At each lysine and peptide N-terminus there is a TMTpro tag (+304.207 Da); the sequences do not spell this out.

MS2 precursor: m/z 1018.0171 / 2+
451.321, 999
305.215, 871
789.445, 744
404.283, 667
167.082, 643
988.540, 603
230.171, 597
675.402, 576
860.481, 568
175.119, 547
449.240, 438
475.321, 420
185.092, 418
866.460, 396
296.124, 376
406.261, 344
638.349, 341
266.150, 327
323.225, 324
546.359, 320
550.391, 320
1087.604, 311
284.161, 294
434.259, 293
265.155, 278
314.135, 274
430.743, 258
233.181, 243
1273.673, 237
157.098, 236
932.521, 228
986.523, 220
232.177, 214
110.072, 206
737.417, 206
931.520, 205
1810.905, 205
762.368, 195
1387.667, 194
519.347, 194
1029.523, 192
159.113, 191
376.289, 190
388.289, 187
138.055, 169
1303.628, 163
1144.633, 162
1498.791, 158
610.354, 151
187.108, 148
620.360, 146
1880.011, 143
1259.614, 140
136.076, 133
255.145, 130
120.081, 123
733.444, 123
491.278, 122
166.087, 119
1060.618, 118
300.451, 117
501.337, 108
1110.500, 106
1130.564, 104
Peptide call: VAAENAAGVGEPSEPSVF
Chance of being right: 99%
Other contenders: nothing close
Formula: C83[13C]7H140N20[15N]2O31
Calculated mass: 2034.0230 Da
Explained intensity: 45%
Bonds covered: 14 of 17
Protein: Titin (TTN, Q8WZ42)
Organism: Homo sapiens
Observed mass: 2034.020 Da
Peptide ends: one end was not made by the enzyme
Stretches of unproven order: P12-E14, P15-S16
Assigned peaks: 120.081 immonium F; 166.087 y1; 265.155 y2; 266.150 internal-PSV-H2O; 284.161 internal-PSV; 296.124 internal-EPS-H2O; 305.215 intact tag; 314.135 internal-EPS; 376.289 a1; 404.283 b1; 449.240 y4; 475.321 b2; 546.359 b3; 675.402 b4; 762.368 y7; 789.445 b5; 860.481 b6; 931.520 b7; 932.521 b7 isotope; 988.540 b8; 1087.604 b9; 1144.633 b10; 1273.673 b11

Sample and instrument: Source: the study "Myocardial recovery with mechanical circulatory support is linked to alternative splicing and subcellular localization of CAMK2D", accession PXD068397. Organism: Homo sapiens. Proteolysis was carried out with trypsin. Acquisition instrument: Q Exactive HF-X. Fragment m/z values are singly charged equivalents where a charge could be assigned, and as recorded otherwise.